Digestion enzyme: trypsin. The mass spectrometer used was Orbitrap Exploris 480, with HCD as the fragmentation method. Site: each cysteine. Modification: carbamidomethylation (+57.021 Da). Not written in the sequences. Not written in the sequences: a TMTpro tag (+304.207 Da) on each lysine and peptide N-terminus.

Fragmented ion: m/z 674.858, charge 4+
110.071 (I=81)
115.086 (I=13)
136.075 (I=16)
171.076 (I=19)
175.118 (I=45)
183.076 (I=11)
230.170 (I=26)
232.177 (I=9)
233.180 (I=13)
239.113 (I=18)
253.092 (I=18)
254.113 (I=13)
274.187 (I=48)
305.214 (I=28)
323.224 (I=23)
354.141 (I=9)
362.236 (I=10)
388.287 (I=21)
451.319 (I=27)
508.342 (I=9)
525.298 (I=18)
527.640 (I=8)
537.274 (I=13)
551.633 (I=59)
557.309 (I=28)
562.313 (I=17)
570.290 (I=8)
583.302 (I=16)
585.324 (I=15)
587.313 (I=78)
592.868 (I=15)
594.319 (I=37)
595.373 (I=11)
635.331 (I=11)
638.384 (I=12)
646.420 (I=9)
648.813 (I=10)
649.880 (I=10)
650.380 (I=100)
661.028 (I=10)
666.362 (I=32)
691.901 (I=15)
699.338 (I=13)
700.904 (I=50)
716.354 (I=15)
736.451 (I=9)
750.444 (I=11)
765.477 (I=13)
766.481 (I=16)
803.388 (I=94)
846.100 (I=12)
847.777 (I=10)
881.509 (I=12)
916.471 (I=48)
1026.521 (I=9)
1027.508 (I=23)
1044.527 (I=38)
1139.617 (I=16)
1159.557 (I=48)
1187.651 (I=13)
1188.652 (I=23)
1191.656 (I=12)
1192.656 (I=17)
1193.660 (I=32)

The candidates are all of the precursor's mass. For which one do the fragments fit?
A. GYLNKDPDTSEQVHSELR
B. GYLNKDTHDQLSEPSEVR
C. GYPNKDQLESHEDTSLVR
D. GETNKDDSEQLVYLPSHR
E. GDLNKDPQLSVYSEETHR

B. Tally of matched b and y ions: 7 for A, 19 for B, 4 for C, 3 for D and 2 for E.

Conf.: secure
Fragment matches: 175.118 (y1 +R), 274.187 (y2 +V), 587.313 (y5 +PSE), 716.354 (y6 +E), 803.388 (y7 +S), 916.471 (y8 +L), 1044.527 (y9 +Q), 1159.557 (y10 +D), 648.813 (y11(2+) +H), 699.338 (y12(2+) +T), 362.236 (b1 +G), 525.298 (b2 +Y), 638.384 (b3 +L), 592.868 (b5(2+) +NK), 650.380 (b6(2+) +D), 700.904 (b7(2+) +T), 551.633 (b9(3+) +HD), 594.319 (b10(3+) +Q), 661.028 (b12(3+) +LS), 570.290 (y5-NH3), 1026.521 (y9-H2O), 1027.508 (y9-NH3), 691.901 (b7-H2O(2+)), 239.113 (int. TH), 253.092 (int. HD), 354.141 (int. DTH), 110.071 (H immonium), 136.075 (Y immonium), 305.214 (whole tag)